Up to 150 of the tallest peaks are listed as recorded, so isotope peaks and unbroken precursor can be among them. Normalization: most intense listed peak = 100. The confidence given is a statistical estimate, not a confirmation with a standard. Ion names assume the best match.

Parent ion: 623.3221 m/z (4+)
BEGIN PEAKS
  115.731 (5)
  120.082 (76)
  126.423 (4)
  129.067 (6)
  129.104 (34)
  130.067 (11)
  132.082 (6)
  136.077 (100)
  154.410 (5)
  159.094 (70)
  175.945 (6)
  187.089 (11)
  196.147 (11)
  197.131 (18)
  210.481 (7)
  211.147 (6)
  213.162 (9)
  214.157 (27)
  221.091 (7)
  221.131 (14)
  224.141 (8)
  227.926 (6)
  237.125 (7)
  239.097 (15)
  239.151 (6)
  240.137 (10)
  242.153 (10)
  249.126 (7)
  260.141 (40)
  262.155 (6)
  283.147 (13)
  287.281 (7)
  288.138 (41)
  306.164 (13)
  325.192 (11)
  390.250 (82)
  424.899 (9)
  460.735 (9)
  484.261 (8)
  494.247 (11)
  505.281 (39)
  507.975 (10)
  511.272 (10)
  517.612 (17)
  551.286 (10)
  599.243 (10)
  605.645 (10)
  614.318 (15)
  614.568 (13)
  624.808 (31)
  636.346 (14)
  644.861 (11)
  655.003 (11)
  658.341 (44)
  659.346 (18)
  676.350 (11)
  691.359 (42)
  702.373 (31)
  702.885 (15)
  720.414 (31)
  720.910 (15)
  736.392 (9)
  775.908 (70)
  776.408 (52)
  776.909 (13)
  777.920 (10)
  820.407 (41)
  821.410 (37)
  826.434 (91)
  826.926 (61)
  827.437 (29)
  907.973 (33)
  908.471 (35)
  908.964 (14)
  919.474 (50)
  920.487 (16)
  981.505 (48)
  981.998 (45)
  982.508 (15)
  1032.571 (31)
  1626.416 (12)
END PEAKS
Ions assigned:
390.25 y3 +SRK
505.28 y4 +D
691.36 y5 +W
820.41 y6 +E
919.47 y7 +V
1032.57 y8 +I
644.86 y10++ +QK
702.37 y11++ +D
775.91 y12++ +F
517.61 y12+++
826.43 y13++ +T
551.29 y13+++
907.97 y14++ +Y
605.65 y14+++
981.51 y15++ +F
242.15 b2 +QL
676.35 b5 +TWF
129.10 y1-H2O
636.35 y10-NH3++
224.14 b2-H2O
325.19 b3-H2O
511.27 b4-H2O
658.34 b5-H2O
214.16 a2
213.16 int IV
221.13 int TF-CO
249.13 int TF
260.14 int TW-CO
288.14 int TW
120.08 imm. F
136.08 imm. Y
159.09 imm. W
659.35 b5-H2O isotope
776.41 y12++ isotope
776.91 y12++ 2nd isotope
821.41 y6 isotope
908.47 y14++ isotope
982.00 y15++ isotope
982.51 y15++ 2nd isotope
Potential peptides:
1. QLTWFYTFDQKIVEWDSRK: 0.99
Elemental formula: C118H168N28O32
Share of listed intensity explained: 72%
Cleavages seen: 13 of 18
Taxon: Homo sapiens
Observed mass: 2489.259 Da
Stretches of unproven order: Q1-L2, T3-W4, Q10-K11, S17-K19

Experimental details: The biological source of the sample is Homo sapiens. The proteins were cleaved with trypsin. Method used for fragmentation: HCD.